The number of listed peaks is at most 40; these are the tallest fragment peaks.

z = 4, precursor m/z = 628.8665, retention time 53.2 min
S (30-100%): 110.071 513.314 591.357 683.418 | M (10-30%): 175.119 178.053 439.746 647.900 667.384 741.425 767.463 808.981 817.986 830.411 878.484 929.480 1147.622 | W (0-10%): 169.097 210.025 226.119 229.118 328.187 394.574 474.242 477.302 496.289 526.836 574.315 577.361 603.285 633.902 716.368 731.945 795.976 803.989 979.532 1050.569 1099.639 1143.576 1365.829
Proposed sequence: RHQK[+304.2071]VVEIAPATHLDPQLR
Match confidence: 99%
PTMs: a TMTpro tag on K4 | Calculated mass: 2511.4359 Da | Precursor error: +0.4 ppm | Explained intensity: 82% | Bonds covered: 11 of 18 | Measured neutral mass: 2511.437 Da
Ion assignments:
- 110.071: immonium H
- 169.097: internal-AP
- 175.119: y1
- 226.119: internal-PQ
- 229.118: internal-VE
- 328.187: internal-VVE
- 394.574: b7+++
- 439.746: y7++
- 477.302: b5++
- 496.289: y4-NH3
- 513.314: y4
- 526.836: b6++
- 574.315: y10++
- 591.357: b7++
- 647.900: b8++
- 667.384: b15+++
- 683.418: b9++
- 731.945: b10++
- 741.425: y6
- 767.463: b11++
- 808.981: b12-H2O++
- 817.986: b12++
- 878.484: y7
- 979.532: y8
- 1050.569: y9
- 1147.622: y10
- 1365.829: b9

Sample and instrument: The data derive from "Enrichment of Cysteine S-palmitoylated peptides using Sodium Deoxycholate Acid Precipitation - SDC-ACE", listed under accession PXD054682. The study's record names Acyrthosiphon pisum and Mus musculus. The sample: material: tissue membrane protein fraction (pooled TMT mix of six tissues); tmt channels: kidney, heart, brain, liver, brown adipose tissue, white adipose tissue (2 replicates each), tissue mixture; extract: SDC-ACE enriched de-palmitoylated peptides; method: TMTpro labelling, high pH RP fractionation, Orbitrap Exploris 480, HCD; fraction: high pH fraction 05. Digestion was done with trypsin. The peptide ions were fragmented by HCD.